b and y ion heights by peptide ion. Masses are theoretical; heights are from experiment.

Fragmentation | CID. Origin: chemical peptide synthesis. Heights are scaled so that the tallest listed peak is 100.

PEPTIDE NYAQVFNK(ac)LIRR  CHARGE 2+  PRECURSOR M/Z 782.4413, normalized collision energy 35
(278.114 42) = b2
(331.220 16) = y2
(349.151 56) = b3
(421.272 3) = y6(2+)
(444.304 6) = y3
(477.209 19) = b4
(494.806 11) = y7(2+)
(504.251 1) = b8(2+)
(544.340 12) = y8(2+)
(557.388 6) = y4
(576.278 19) = b5
(608.370 16) = y9(2+)
(617.335 5) = b10(2+)
(643.888 43) = y10(2+)
(695.385 4) = b11(2+)
(723.346 8) = b6
(725.420 22) = y11(2+)
(727.494 9) = y5
(837.389 3) = b7
(841.537 9) = y6
(988.605 21) = y7
(1007.495 11) = b8
(1087.673 11) = y8
(1120.579 10) = b9
(1215.732 9) = y9
(1233.663 7) = b10
(1286.769 6) = y10
(1389.764 100) = b11

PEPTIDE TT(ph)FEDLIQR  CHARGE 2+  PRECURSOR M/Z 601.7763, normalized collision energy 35
(175.119 13) = y1
(265.176 1) = y4(2+)
(283.069 22) = b2
(303.178 72) = y2
(322.690 3) = y5(2+)
(387.211 2) = y6(2+)
(416.262 100) = y3
(430.137 11) = b3
(460.745 42) = y7(2+)
(529.346 48) = y4
(551.252 8) = y8(2+)
(559.180 52) = b4
(644.373 71) = y5
(674.207 22) = b5
(773.415 71) = y6
(787.291 12) = b6
(900.375 17) = b7
(920.484 69) = y7
(1028.434 10) = b8

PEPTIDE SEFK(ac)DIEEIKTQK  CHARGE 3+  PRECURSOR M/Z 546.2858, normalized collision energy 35
(188.613 5) = y3(2+)
(217.082 10) = b2
(275.171 2) = y2
(309.203 2) = y5(2+)
(364.150 2) = b3
(373.724 4) = y6(2+)
(376.219 4) = y3
(438.245 2) = y7(2+)
(446.208 3) = b7(2+)
(494.787 6) = y8(2+)
(504.314 3) = y4
(510.730 2) = b8(2+)
(534.256 15) = b4
(552.301 3) = y9(2+)
(617.398 4) = y5
(631.319 1) = b10(2+)
(637.354 20) = y10(2+)
(649.283 2) = b5
(710.888 100) = y11(2+)
(745.872 2) = b12(2+)
(746.441 2) = y6
(762.367 2) = b6
(775.409 5) = y12(2+)
(875.483 2) = y7
(891.409 2) = b7

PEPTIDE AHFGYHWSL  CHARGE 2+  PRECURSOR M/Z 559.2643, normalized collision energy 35
(209.103 31) = b2
(219.134 6) = y2
(356.172 19) = b3
(357.161 15) = b6(2+)
(381.682 2) = y6(2+)
(405.213 8) = y3
(413.193 2) = b4
(450.201 36) = b7(2+)
(493.717 100) = b8(2+)
(523.746 24) = y8(2+)
(542.272 30) = y4
(576.257 6) = b5
(705.336 4) = y5
(713.315 34) = b6
(762.357 21) = y6
(899.395 7) = b7
(909.425 52) = y7
(986.427 5) = b8

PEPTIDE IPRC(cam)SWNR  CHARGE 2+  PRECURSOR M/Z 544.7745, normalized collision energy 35
(175.119 33) = y1
(211.144 4) = b2
(289.162 8) = y2
(307.658 3) = b5(2+)
(361.656 1) = y5(2+)
(367.245 17) = b3
(439.706 78) = y6(2+)
(457.719 9) = b7(2+)
(475.241 13) = y3
(488.233 55) = y7(2+)
(527.276 100) = b4
(562.273 26) = y4
(614.308 10) = b5
(722.304 87) = y5
(800.387 23) = b6
(878.405 3) = y6
(914.430 85) = b7
(975.458 3) = y7

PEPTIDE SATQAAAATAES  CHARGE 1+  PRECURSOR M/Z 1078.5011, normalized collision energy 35
(530.257 3) = b6
(549.251 2) = y6
(601.294 9) = b7
(620.289 4) = y7
(672.331 30) = b8
(691.326 2) = y8
(773.379 31) = b9
(819.384 2) = y9
(844.416 43) = b10
(920.432 3) = y10
(973.458 100) = b11